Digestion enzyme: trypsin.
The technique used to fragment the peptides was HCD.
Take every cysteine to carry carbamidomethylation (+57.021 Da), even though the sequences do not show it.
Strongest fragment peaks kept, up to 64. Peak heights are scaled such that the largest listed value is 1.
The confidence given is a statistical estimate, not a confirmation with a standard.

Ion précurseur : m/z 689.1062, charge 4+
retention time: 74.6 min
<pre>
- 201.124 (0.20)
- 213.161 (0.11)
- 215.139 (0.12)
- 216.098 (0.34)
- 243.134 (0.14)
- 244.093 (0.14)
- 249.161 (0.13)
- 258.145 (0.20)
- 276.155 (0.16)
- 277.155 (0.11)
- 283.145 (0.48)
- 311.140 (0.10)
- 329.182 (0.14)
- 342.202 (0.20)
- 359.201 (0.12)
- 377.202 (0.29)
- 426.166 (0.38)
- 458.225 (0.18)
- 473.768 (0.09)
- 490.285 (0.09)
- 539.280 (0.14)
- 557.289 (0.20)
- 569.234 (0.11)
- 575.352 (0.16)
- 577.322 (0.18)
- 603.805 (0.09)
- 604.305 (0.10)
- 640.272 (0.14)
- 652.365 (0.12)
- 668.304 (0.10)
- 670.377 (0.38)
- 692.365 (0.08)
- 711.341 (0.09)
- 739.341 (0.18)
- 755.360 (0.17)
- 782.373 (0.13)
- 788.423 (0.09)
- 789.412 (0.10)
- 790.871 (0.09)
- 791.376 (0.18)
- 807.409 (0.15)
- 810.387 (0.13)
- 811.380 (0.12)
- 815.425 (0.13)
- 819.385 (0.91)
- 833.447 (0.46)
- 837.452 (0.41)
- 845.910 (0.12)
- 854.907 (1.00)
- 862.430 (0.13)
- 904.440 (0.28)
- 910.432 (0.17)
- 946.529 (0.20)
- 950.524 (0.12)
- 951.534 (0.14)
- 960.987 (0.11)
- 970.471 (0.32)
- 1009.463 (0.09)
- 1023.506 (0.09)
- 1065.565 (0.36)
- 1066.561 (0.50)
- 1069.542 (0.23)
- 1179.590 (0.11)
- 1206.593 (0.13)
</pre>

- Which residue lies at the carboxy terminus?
  K = lysine.

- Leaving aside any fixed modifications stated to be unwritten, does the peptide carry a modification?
  No.

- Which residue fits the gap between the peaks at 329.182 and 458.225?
  Here the gap is 129.043, a match for glutamate (E) with its residue mass of 129.043.

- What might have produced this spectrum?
  SQIEVLYLVAGATSDHVYTESLTEK
Probability: 0.99

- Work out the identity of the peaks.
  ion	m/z
y2	276.155
y3	377.202
y4	490.285
y5	577.322
y7	807.409
y8	970.471
y9	1069.542
y10	1206.593
y10++	603.805
y13++	755.360
y14++	790.871
y15++	819.385
y16++	854.907
y17++	904.440
y18++	960.987
b2	216.098
b3	329.182
b4	458.225
b5	557.289
b6	670.377
b7	833.447
b8	946.529
y2-H2O	258.145
y14-NH3++	782.373
y15-H2O++	810.387
y16-H2O++	845.910
b5-H2O	539.280
b6-H2O	652.365
b7-H2O	815.425
internal SL	201.124
internal VL	213.161
internal LT	215.139
internal IE	243.134
internal LY-CO	249.161
internal LY	277.155
internal IEV	342.202
y10++ 13C	604.305
y14++ 13C	791.376

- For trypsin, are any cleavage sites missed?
  It has none.

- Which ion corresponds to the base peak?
  That's y16++ at m/z 854.907, in other words the last 16 residues (AGATSDHVYTESLTEK), charge 2+.